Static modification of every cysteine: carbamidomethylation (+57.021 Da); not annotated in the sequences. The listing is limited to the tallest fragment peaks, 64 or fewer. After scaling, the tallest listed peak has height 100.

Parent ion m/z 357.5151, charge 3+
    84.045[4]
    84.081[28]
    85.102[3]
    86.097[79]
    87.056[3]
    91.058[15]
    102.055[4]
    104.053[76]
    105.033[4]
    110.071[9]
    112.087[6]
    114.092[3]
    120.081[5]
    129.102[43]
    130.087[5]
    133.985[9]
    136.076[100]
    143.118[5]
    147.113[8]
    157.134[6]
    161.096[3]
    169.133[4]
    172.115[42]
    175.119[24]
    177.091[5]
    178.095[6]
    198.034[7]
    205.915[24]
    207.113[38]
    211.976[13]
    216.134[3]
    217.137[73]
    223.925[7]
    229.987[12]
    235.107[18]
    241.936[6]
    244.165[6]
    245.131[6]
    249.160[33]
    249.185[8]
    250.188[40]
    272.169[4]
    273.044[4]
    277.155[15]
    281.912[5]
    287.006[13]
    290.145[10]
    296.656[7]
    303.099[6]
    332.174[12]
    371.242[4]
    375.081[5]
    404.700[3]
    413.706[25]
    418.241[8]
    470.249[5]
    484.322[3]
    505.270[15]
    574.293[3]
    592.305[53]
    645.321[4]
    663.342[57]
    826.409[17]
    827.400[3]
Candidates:
* MIYASSKDR, 98%
Formula: C45H75N13O15S
Precursor mass error: +0.8 ppm
Bond coverage: 8 of 8
Order not shown by the fragments: none
Annotation:
mz,ion
136.076,imm. Y
86.097,imm. L/I
104.053,imm. M
217.137,a(2)
663.342,y(6)
592.305,y(5)
207.113,YA-CO internal
249.160,IY-CO internal
84.081,imm. K-NH3
413.706,y(7)(2+)
175.119,y(1)
235.107,YA internal
826.409,y(7)
277.155,IY internal
505.270,y(4)
332.174,y(6)(2+)
290.145,y(2)
418.241,y(3)
296.656,y(5)(2+)
245.131,b(2)
112.087,imm. R-NH3
470.249,y(8)(2+)
216.134,SK internal
404.700,y(7)-H2O(2+)
574.293,y(5)-H2O

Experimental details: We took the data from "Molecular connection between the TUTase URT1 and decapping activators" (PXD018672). Sample origin: Arabidopsis thaliana. The proteins underwent trypsin digestion.